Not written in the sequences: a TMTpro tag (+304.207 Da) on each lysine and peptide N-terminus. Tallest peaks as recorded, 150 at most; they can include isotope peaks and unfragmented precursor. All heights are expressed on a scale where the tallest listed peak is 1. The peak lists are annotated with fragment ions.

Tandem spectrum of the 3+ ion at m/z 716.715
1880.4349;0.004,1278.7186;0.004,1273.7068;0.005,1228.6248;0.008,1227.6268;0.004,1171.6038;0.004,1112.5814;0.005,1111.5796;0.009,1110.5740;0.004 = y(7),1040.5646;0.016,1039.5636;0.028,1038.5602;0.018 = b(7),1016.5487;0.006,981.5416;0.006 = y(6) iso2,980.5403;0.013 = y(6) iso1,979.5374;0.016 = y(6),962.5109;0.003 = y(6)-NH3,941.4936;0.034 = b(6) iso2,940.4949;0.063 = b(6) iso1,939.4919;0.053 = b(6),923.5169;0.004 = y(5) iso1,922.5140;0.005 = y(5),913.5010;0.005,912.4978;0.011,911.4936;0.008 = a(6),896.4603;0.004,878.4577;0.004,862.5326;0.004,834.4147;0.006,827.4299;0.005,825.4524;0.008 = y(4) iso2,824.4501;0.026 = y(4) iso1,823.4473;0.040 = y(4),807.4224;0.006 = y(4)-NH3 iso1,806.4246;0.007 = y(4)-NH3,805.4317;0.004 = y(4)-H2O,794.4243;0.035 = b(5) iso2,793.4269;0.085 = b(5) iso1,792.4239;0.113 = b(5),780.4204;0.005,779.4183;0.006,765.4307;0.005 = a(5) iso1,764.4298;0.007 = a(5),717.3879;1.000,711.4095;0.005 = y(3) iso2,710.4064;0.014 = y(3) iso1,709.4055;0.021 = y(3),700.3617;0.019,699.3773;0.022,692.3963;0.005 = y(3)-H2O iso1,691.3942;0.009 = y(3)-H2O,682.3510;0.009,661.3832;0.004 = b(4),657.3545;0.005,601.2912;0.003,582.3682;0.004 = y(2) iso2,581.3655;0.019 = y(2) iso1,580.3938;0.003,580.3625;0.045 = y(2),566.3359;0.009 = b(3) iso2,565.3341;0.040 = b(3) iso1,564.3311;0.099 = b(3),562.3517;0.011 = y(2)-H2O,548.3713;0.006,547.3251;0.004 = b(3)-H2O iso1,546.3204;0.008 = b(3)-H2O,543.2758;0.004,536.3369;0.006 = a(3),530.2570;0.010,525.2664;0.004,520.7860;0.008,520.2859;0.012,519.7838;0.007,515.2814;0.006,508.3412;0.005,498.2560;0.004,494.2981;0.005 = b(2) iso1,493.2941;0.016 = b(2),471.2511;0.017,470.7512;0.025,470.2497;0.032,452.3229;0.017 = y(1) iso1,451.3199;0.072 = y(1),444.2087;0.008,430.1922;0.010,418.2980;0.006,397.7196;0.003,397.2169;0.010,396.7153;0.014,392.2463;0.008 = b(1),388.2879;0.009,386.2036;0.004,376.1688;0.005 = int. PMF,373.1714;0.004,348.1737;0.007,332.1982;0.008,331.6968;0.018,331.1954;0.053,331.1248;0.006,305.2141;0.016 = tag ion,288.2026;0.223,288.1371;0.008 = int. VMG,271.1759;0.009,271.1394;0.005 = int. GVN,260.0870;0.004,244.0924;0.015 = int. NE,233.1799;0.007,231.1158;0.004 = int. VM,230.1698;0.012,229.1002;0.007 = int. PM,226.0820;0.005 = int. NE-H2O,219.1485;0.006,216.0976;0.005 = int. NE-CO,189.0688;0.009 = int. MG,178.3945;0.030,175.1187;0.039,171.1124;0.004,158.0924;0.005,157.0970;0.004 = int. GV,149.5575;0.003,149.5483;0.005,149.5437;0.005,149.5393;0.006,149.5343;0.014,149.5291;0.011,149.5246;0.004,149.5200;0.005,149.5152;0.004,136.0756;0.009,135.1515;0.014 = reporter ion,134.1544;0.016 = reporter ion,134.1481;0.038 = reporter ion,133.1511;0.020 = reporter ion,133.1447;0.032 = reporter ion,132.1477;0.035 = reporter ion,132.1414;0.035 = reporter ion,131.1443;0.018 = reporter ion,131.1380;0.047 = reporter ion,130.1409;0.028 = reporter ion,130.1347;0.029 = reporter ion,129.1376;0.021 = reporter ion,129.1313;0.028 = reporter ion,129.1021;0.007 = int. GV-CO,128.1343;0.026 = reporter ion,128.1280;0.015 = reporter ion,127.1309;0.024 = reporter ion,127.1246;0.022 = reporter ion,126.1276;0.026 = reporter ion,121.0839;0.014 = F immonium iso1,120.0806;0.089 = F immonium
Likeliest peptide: STAPMFVMGVNEEK
Match confidence: confident
Mods: only the fixed ones
Elemental formula: C82[13C]14H156N18[15N]4O28S2
Monoisotopic mass: 2147.1252 Da
Explained intensity: 46%

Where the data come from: This sample is of Saccharomyces cerevisiae origin. Sample conditions: strain: W303; material: cells; genotype: wild type; medium: YEPD (yeast extract, peptone, glucose); method: TMT isobaric labelling. Digestion enzyme: trypsin. Peptide fragmentation: HCD.